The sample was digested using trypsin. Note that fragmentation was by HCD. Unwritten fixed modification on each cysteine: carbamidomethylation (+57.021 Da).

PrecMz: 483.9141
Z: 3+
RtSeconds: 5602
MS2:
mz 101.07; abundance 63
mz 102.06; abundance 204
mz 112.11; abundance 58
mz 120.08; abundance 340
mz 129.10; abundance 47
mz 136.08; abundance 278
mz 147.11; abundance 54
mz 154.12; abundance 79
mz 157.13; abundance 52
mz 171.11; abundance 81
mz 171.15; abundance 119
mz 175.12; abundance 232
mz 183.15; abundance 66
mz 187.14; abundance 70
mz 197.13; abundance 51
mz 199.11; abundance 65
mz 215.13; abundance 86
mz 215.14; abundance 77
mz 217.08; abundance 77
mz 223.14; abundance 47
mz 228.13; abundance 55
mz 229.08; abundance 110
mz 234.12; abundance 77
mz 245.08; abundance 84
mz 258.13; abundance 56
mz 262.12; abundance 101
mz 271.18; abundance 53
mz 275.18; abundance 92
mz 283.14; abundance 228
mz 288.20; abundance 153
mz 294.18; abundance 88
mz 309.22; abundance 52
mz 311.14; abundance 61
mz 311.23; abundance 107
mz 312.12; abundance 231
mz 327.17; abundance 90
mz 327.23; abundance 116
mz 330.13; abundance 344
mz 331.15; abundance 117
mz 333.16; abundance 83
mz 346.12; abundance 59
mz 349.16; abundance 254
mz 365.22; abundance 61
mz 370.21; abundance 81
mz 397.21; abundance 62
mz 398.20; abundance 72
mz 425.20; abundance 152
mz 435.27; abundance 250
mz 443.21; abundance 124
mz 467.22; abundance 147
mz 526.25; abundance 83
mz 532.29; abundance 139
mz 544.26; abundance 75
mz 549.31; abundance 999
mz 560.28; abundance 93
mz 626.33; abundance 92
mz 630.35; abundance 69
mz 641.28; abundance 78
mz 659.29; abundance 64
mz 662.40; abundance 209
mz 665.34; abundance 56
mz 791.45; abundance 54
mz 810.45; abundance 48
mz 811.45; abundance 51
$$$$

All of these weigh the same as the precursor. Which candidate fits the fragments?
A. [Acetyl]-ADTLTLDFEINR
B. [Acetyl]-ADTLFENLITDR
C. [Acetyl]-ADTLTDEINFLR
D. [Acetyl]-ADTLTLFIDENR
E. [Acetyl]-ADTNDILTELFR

Option C, [Acetyl]-ADTLTDEINFLR. b and y ions matched to peaks: 5 for A, 4 for B, 11 for C, 5 for D and 4 for E.

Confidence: confident, 99%
Ions assigned: 102.06 immonium E | 120.08 immonium F | 175.12 y1 | 187.14 int TL-CO | 197.13 int TL-H2O | 215.14 int TL | 217.08 int DT | 228.13 int IN | 229.08 b2 | 234.12 int NF-CO | 245.08 int DE | 262.12 int NF | 271.18 y2-NH3 | 288.20 y2 | 312.12 b3-H2O | 330.13 b3 | 346.12 int TDE | 425.20 b4-H2O | 435.27 y3 | 443.21 b4 | 526.25 b5-H2O | 532.29 y4-NH3 | 544.26 b5 | 549.31 y4 | 641.28 b6-H2O | 659.29 b6 | 662.40 y5 | 791.45 y6